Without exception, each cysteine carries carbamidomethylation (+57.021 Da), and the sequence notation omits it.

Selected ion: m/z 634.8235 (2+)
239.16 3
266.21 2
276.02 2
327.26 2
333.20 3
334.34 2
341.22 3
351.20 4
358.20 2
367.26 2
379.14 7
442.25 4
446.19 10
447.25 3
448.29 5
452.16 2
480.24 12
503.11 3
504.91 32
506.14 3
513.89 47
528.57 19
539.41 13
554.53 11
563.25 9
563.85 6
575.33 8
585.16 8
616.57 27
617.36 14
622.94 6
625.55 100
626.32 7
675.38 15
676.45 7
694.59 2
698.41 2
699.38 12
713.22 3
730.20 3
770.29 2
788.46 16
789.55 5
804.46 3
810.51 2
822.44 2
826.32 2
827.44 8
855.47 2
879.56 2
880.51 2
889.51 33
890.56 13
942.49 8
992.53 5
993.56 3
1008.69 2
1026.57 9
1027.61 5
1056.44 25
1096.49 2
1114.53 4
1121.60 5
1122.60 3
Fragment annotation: 341.22 = y3 | 539.41 = y5 | 699.38 = y6 | 942.49 = y8 | 1056.44 = y9 | 327.26 = b3 | 730.20 = b6 | 1114.53 = b10 | 1096.49 = b10-H2O | 827.44 = y7 or b7 | 625.55 = p-H2O++
First choice: VLNDQCPTSVK[+8.0142] [firm, 99%]
Modifications: a heavy SILAC label on K11; Mass error: +0.2 ppm; Matched intensity: 31%; Cleavages seen: 6 of 10; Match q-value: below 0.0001; Species: Staphylococcus aureus; Measured neutral mass: 1267.632 Da; Order taken from the database: V1-L2, D4-Q5, P7-T8, S9-V10

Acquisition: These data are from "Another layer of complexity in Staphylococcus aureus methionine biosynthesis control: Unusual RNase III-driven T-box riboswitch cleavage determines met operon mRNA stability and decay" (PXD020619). The material is from Staphylococcus aureus subsp. aureus str. Newman. Sample conditions: strain: Newman; material: cells; medium: chemically defined medium without methionine; treatment: methionine addition after methionine deprivation; dose: 10 mM methionine. Protein digestion was performed with trypsin. Fragment masses are of low resolution, good to about 0.5 m/z.